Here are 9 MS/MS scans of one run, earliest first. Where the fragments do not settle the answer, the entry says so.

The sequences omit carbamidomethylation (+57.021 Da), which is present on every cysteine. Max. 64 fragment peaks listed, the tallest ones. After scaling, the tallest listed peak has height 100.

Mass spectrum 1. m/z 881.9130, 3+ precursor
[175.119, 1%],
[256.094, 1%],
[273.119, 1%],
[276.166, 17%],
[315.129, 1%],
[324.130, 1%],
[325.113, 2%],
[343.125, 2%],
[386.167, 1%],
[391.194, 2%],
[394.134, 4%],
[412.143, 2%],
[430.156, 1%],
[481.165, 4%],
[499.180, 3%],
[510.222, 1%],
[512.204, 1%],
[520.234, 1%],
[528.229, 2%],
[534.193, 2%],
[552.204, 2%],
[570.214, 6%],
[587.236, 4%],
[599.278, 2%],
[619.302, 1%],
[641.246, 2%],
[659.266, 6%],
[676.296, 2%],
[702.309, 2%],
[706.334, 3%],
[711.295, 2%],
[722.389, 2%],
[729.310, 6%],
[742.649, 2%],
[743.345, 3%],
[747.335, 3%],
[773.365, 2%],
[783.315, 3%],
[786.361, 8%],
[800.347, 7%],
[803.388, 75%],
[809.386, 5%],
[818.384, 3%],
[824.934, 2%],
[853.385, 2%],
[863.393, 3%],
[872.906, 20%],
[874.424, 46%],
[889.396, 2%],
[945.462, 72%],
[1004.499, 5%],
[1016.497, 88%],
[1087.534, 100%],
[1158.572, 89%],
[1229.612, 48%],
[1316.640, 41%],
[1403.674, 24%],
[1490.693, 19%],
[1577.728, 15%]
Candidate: not identified
Seems to contain ions of: QGSSSSAAAAAAPSVEDTR, charge 2, m/z 881.91; its peaks: 175.119 y1+; 273.119 b3+; 276.166 y2+; 391.194 y3+; 520.234 y4+; 619.302 y5+; 706.334 y6+; 803.388 y7+; 874.424 y8+; 889.396 b11+; 945.462 y9+; 1016.497 y10+; 1087.534 y11+; 1158.572 y12+; 1229.612 y13+; 1316.640 y14+; 1403.674 y15+

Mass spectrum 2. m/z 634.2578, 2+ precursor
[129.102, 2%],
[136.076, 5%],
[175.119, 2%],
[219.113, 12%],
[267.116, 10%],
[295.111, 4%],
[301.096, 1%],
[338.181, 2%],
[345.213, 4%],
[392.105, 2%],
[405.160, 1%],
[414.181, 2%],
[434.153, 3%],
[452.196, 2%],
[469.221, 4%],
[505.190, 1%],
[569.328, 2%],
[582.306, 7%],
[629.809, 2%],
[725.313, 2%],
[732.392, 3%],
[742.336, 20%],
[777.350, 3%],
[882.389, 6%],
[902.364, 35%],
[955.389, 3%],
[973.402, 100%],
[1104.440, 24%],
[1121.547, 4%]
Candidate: none found

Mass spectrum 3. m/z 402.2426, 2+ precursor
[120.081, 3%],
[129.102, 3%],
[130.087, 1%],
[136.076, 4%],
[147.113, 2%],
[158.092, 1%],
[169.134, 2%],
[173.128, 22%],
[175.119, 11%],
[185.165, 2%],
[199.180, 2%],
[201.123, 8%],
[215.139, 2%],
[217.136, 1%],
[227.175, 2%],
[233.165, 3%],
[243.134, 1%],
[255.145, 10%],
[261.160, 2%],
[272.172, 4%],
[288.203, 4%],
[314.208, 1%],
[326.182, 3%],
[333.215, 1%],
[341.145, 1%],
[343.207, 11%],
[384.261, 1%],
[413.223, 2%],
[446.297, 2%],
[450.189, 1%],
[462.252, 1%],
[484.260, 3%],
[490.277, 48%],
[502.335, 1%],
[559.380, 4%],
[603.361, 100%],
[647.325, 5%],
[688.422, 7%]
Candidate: SILFAPR
Estimated confidence: 85%
Formula: C38H62N10O9
Monoisotopic mass: 802.4701 Da
Annotation: 603.361 y5+; 490.277 y4+; 173.128 a2+; 175.119 y1+; 343.207 y3+; 255.145 y2-NH3+; 201.123 b2+; 272.172 y2+; 120.081 immonium F; 326.182 y3-NH3+; 233.165 int LF-CO; 199.180 int IL-CO; 227.175 int IL; 261.160 int LF; 158.092 y1-NH3+; 314.208 b3+

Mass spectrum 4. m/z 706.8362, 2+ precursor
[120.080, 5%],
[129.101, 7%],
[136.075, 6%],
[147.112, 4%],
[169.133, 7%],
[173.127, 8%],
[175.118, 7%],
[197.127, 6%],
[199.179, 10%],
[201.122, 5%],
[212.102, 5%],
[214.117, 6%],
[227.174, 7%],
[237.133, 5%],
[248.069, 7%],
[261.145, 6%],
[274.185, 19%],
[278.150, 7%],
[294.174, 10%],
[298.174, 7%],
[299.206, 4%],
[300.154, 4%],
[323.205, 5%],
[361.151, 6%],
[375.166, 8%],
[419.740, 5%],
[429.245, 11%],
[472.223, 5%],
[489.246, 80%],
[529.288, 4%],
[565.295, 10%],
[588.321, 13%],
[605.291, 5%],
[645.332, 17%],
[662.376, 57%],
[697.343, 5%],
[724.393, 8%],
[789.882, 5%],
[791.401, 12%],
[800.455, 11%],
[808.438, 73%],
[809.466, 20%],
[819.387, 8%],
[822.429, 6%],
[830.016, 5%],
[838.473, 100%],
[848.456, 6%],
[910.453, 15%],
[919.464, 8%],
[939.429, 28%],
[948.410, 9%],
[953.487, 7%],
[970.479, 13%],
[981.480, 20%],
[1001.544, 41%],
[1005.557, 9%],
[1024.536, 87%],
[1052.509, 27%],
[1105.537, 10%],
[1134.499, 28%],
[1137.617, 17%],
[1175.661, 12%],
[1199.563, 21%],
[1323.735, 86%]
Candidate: VGGLM[Oxidation]MYGVPNMK
Estimated confidence: 90%
Formula: C61H101N15O17S3
Monoisotopic mass: 1411.6662 Da
Annotation: 489.246 y4+; 939.429 y8+; 1199.563 y10+; 645.332 y6+; 588.321 y5+; 375.166 y3-NH3+; 129.101 a2+; 278.150 y2+; 214.117 b3+; 136.075 immonium Y; 472.223 y4-NH3+; 147.112 y1+

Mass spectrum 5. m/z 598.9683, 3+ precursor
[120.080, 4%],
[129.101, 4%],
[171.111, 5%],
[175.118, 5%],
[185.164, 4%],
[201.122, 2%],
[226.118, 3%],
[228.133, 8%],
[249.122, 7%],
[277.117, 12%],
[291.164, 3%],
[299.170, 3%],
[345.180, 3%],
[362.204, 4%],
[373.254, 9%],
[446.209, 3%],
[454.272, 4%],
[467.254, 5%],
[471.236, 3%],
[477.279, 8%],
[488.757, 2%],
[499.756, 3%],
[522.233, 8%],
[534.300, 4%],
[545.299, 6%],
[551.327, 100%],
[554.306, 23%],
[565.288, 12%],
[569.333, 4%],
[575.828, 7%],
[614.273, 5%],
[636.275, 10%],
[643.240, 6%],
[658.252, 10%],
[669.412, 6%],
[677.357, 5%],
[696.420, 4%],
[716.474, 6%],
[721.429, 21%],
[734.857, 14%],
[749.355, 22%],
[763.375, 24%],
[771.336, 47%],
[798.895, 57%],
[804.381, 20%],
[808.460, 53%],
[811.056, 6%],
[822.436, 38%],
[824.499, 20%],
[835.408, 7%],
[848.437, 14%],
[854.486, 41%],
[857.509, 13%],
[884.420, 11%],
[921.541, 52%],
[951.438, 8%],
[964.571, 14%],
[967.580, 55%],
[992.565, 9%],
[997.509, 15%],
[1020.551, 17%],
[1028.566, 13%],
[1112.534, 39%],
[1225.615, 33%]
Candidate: unknown

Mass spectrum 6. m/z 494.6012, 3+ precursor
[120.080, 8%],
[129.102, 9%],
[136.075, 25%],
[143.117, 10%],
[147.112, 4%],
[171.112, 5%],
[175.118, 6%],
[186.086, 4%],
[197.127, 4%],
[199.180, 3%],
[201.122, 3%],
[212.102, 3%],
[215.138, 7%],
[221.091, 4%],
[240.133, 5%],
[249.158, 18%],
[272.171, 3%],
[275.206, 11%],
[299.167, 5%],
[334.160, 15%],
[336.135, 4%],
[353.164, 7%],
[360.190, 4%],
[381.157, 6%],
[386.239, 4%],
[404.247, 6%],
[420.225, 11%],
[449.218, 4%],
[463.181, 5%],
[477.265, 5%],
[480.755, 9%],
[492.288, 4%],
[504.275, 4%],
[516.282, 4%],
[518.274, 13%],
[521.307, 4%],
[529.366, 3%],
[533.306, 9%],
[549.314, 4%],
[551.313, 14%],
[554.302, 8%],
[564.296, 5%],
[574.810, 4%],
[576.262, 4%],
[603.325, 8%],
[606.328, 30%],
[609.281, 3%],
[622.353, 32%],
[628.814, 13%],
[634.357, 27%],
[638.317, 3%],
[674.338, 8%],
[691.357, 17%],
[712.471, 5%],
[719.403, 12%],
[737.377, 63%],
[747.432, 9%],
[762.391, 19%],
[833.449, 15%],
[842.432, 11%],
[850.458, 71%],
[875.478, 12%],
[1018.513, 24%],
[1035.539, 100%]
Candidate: unknown

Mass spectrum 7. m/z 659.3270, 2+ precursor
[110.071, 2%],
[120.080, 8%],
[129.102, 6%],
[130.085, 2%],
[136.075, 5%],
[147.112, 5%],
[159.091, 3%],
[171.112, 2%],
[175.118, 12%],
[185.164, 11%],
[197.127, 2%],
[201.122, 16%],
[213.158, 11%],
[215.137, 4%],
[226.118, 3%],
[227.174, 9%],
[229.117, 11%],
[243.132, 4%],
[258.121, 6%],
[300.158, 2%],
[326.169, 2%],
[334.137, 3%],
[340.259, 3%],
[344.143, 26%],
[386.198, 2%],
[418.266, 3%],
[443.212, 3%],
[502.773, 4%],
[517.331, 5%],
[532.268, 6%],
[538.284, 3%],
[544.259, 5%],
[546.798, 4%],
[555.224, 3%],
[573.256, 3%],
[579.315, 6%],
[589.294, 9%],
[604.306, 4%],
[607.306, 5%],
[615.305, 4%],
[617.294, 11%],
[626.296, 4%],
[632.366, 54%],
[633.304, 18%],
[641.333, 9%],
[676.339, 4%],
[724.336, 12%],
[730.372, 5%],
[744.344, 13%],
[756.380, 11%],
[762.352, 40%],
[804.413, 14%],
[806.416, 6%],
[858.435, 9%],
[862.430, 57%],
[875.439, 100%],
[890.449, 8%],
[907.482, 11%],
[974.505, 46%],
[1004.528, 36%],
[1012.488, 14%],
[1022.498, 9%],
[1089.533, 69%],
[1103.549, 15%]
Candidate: DLDVLETELDR
Estimated confidence: 95%
Formula: C55H92N14O23
Monoisotopic mass: 1316.6460 Da
Annotation: 875.439 y7+; 1089.533 y9+; 974.505 y8+; 762.352 y6+; 344.143 b3+; 201.122 a2+; 744.344 y6-H2O+; 175.118 y1+; 213.158 int VL; 229.117 b2+; 185.164 int VL-CO; 532.268 y4+; 215.137 int LE-CO; 243.132 int LE; 615.305 y5-H2O+; 443.212 b4+; 538.284 b5-H2O+; 386.198 y3-NH3+

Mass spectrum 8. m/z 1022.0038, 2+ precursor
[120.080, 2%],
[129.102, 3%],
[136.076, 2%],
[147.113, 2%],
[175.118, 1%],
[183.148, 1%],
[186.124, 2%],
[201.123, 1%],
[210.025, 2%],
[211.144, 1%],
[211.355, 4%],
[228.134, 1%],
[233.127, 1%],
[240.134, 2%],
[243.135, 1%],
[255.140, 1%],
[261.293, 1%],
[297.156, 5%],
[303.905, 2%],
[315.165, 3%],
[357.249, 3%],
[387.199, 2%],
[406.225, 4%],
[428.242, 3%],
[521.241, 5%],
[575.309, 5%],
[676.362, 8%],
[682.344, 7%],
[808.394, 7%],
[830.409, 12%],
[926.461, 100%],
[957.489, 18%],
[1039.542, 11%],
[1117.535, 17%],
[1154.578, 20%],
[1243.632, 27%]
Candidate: GKELADEFNIPFFETSAK
Estimated confidence: 90%
Formula: C94H139N21O30
Monoisotopic mass: 2041.9997 Da
Annotation: 926.461 y8+; 1117.535 b10+; 1039.542 y9+; 808.394 y14++; 682.344 y6+; 521.241 int PFFE; 297.156 b3-H2O+; 406.225 y4+; 129.102 y1-H2O+; 315.165 b3+; 428.242 b4+; 147.113 y1+; 186.124 b2+; 120.080 immonium F; 201.123 y2-NH3+; 211.144 int IP; 228.134 int NI; 183.148 int IP-CO; 243.135 int EL

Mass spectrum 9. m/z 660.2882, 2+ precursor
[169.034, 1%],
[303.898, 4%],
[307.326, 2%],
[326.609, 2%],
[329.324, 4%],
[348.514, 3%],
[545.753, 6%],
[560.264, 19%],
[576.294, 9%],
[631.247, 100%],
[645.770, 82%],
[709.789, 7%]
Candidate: unknown

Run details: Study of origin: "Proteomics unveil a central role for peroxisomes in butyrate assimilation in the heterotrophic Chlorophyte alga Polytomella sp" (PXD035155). Species: Polytomella sp. SAG 198.80. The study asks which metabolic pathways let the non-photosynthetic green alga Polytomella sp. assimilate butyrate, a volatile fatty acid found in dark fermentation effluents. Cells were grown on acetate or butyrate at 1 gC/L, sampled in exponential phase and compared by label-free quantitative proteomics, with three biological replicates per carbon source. Peptides were generated by digestion with trypsin. The mass spectrometer was Q Exactive HF.